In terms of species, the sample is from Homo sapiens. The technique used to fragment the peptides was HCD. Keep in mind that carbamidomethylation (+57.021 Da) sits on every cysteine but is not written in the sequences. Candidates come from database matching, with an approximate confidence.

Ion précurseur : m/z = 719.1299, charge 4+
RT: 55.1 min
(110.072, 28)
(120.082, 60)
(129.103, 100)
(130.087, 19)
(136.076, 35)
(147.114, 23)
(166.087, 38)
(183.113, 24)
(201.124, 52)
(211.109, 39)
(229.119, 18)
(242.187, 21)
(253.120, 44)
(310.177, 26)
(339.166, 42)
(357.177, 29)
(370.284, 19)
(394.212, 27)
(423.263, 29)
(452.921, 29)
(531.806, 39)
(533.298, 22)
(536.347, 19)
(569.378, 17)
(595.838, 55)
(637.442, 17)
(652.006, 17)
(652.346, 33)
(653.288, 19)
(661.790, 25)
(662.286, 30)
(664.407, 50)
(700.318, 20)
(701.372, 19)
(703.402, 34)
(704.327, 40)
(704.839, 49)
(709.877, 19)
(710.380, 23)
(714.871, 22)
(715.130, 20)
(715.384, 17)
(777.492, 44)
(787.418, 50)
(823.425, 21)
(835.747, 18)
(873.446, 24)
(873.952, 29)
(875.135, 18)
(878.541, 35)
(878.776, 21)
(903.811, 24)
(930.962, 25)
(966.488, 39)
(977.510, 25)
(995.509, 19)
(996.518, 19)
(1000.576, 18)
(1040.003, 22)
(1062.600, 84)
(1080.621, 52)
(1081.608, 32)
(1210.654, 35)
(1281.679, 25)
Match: KIKPGISAM(ox)ADTPEHASDYLRPLLSF
Match confidence: 99%
Calculated mass: 2872.4793 Da | Precursor mass error: +3.9 ppm | Cleavages seen: 13 of 25 | Source protein: Ectonucleoside triphosphate diphosphohydrolase 7 (ENTPD7, Q9NQZ7) | Neutral mass: 2872.490 Da
Peak labels: Imm-H 110.072; Imm-F 120.082; Imm-Y 136.076; y1 166.087; b2 242.187; y2 253.120; b3 370.284; y7^2 423.263; b6 637.442; y12-NH3^2 701.372; y12^2 709.877; y12^2+i 710.380; p-NH3^4 714.871; b8-H2O 777.492; b16-H2O^2 823.425; y15^2 873.446; y15^2+i 873.952; y16^2 930.962; y17^2 966.488; y18^2 1040.003; y10 1210.654; y11 1281.679